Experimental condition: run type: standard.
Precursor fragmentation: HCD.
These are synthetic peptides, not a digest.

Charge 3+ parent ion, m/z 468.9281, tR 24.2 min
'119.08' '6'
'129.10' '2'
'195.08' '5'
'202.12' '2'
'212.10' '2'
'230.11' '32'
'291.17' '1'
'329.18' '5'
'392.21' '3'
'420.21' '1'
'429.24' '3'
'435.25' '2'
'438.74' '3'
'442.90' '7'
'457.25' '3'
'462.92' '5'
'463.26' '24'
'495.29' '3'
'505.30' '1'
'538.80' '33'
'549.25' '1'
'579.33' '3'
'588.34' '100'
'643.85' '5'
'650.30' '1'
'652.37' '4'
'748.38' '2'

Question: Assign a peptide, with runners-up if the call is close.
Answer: TQVSLKDQITSGK (firm)

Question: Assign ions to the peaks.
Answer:
- 588.34: y11²⁺
- 538.80: y10²⁺
- 230.11: b2
- 463.26: precursor-NH3³⁺
- 329.18: b3
- 462.92: precursor-H2O³⁺
- 643.85: y12-NH3²⁺
- 652.37: y12²⁺
- 495.29: y9²⁺
- 392.21: y4
- 579.33: y11-H2O²⁺
- 438.74: y8²⁺
- 212.10: b2-H2O
- 435.25: y12³⁺
- 202.12: a2
- 129.10: y1-H2O
- 748.38: y7
- 291.17: y3
- 505.30: y5